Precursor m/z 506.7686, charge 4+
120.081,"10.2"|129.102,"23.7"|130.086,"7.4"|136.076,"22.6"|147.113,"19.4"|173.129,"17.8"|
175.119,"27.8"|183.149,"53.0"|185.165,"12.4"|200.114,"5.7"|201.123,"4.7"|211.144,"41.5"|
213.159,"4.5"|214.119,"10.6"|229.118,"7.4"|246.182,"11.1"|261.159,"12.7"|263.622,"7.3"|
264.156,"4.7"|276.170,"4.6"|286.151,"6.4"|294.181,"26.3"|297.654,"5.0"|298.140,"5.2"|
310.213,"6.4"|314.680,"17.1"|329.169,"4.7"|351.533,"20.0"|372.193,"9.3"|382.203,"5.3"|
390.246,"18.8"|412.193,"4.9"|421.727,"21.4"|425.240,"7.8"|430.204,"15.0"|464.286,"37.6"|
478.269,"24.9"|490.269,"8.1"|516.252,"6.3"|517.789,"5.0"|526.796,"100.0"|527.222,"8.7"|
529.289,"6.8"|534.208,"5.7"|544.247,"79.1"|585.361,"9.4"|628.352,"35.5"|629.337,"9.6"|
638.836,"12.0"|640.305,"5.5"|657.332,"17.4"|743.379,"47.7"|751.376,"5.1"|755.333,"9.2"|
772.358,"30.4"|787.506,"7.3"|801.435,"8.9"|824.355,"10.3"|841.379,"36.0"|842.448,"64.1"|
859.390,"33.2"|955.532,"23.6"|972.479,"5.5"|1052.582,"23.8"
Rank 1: (carb)-RETNLDSLPLVDTHSKR
Confidence in the match: 0.99
Formula: C84H142N28O30; Calculated mass: 2023.0447 Da; Taxon: Homo sapiens; Order not shown by the fragments: E2-T3, S15-K16
Peak annotations: y9++ = 526.796, b4 = 544.247, y7 = 842.448, int LP-CO = 183.149, y6 = 743.379, int LP = 211.144, b7-H2O = 841.379, y5 = 628.352, b7 = 859.390, b6 = 772.358, y1 = 175.119, y8++ = 478.269, y9 = 1052.582, y8 = 955.532, y7++ = 421.727, y9+++ = 351.533, y3 = 390.246, int SL-CO = 173.129, b5 = 657.332, y5++ = 314.680, b3 = 430.204, int LV-CO = 185.165, a5 = 629.337, y6++ = 372.193, b6-NH3 = 755.333, b4-NH3 = 527.222, int PLVD = 425.240, int LD = 229.118, b4-H2O++ = 263.622, int PLV = 310.213, a4 = 516.252, b1 = 200.114, b5-NH3 = 640.305, b8 = 972.479, y9-H2O++ = 517.789, b3-H2O = 412.193, b5++ = 329.169, int SL = 201.123, y4++ = 264.156, int LV = 213.159

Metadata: The sample comes from Homo sapiens. The peptide ions were fragmented by HCD.